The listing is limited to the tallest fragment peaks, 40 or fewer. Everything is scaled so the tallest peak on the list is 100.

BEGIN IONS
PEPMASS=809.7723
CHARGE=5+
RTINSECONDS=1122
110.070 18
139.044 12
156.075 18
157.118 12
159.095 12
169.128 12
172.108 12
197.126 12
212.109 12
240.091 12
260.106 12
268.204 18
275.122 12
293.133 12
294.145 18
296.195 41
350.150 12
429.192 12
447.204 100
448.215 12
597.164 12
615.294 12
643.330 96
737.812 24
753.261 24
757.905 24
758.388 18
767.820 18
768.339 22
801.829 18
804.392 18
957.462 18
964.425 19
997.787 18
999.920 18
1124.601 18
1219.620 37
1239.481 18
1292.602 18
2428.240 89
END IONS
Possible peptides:
- MQQYHDKDNSTVSYGGWVEGGHVQEGVVAENPVPGHH (60%)
Precursor neutral mass: 4043.825 Da
Annotation: Imm-H 110.070, y_1 156.075, b_2 260.106, y_2-H2O 275.122, y_2 293.133, y_3 350.150, y_4 447.204, y_6 643.330, b_13++ 767.820, y_9 957.462

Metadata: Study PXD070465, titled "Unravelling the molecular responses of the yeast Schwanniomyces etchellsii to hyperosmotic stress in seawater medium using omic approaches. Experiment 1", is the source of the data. Conditions of this sample: organism: Schwanniomyces etchellsii; strain: CECT 11406; material: yeast cells. Protein cleavage by trypsin. The instrument used was TripleTOF 6600+.